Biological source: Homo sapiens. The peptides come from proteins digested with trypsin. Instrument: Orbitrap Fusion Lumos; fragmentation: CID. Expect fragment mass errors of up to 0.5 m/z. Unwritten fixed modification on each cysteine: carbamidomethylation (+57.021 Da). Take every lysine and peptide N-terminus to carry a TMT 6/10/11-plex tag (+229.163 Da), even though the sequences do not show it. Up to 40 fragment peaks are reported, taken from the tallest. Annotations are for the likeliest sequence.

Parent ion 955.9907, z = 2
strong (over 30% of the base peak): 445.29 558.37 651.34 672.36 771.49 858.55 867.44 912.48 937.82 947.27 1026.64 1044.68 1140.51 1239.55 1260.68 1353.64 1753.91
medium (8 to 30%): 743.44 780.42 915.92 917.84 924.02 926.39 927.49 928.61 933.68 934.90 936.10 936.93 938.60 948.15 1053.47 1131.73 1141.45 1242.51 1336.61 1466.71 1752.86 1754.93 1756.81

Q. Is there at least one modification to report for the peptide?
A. None.

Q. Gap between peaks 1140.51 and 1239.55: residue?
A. The gap equals 99.04 and corresponds to valine (V), which has a residue mass of 99.07.

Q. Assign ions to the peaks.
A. 651.34: y5; 780.42: y6; 867.44: y7; 1053.47: y9; 1140.51: y10; 1239.55: y11; 1353.64: y12; 1466.71: y13; 445.29: b2; 558.37: b3; 672.36: b4; 771.49: b5; 858.55: b6; 1044.68: b8; 1131.73: b9; 1260.68: b10; 1336.61: y12-NH3; 927.49: b7-H2O; 1026.64: b8-H2O; 743.44: a5; 947.27: precursor-H2O 2+; 1141.45: y10 13C

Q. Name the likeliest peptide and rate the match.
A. SQLNVSSVSEQNAYR
Reliability: 0.99

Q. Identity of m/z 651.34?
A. The identity of the m/z 651.34 peak is y5: the last 5 residues (QNAYR), charge 1+.

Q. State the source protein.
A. Nucleic acid dioxygenase ALKBH1 (ALKBH1, Q13686), residues 65 to 79.